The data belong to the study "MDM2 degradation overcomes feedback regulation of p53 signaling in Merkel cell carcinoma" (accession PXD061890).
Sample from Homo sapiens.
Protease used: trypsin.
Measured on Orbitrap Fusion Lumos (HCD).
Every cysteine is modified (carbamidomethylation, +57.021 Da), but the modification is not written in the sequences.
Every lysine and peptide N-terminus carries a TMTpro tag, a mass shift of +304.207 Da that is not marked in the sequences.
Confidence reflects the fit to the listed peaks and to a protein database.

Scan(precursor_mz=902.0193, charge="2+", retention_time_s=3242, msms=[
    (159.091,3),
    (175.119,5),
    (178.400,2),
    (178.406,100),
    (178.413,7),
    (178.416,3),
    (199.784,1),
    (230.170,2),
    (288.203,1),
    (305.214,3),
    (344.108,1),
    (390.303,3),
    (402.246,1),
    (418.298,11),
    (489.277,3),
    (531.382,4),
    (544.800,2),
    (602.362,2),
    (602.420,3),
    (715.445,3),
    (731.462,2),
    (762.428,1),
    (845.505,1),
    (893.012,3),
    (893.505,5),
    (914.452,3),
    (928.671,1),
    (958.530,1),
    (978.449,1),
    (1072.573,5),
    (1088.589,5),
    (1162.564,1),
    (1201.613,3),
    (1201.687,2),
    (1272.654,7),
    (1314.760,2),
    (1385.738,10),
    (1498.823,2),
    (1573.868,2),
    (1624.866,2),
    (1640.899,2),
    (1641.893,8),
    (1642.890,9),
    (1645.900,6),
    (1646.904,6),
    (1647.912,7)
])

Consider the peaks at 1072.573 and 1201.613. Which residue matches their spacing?
The gap is 129.040, which matches glutamate (E), residue mass 129.043.

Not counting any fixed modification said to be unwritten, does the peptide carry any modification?
No, none to report.

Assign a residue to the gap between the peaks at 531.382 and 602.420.
Gap: 71.038 | Match: alanine (A) | Residue mass: 71.037

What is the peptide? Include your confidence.
LLAENNEIISNIR
Confidence: 99%
Could also be: none close

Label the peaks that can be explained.
b1 = 418.298, y12 = 1385.738, y11 = 1272.654, prec-NH3++ = 893.505, y9 = 1072.573, y1 = 175.119, b7 = 1088.589, b2 = 531.382, prec-H2O++ = 893.012, y6 = 715.445, b3 = 602.420, y10 = 1201.613, y4 = 489.277, a1 = 390.303, tag ion = 305.214, b4 = 731.462, b9 = 1314.760, y5 = 602.362, y3 = 402.246, b5 = 845.505, y2 = 288.203, y8 = 958.530

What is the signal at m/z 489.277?
m/z 489.277 is y4: the last 4 residues (SNIR), charge 1+.

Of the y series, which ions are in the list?
y1, y2, y3, y4, y5, y6, y8, y9, y10, y11 and y12.